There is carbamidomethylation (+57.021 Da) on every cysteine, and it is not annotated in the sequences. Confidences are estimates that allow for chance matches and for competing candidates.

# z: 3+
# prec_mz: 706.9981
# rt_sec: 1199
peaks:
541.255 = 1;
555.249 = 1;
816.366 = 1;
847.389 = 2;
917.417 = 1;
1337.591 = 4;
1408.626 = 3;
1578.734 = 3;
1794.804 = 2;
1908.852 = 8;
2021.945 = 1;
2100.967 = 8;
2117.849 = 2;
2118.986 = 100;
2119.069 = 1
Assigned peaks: 816.366: y6, 917.417: y7 +T, 1337.591: y11, 1408.626: y12 +A, 1578.734: y14 +GL, 847.389: y15++ +D, 1794.804: y16 +T, 1908.852: y17 +N, 2021.945: y18 +I, 541.255: b5, 2118.986: precursor
Proposed sequence: PINTDGLAPEGHTFESMFR [99%]
Modifications: none; Elemental formula: C93H139N25O30S; Precursor mass error: -5.5 ppm; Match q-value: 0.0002; Observed mass: 2117.972 Da; Stretches of unproven order: G6-L7, P9-H12, F14-R19

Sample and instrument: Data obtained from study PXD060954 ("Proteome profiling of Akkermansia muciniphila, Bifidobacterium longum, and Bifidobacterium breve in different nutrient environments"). The sample was sourced from Akkermansia muciniphila ATCC BAA-835. Sample details: strain: ATCC BAA-835; treatment: monoculture; medium: BHI base medium; material: cell pellet; time: 24 h. The peptides result from digestion with trypsin. Which instrument? timsTOF Pro.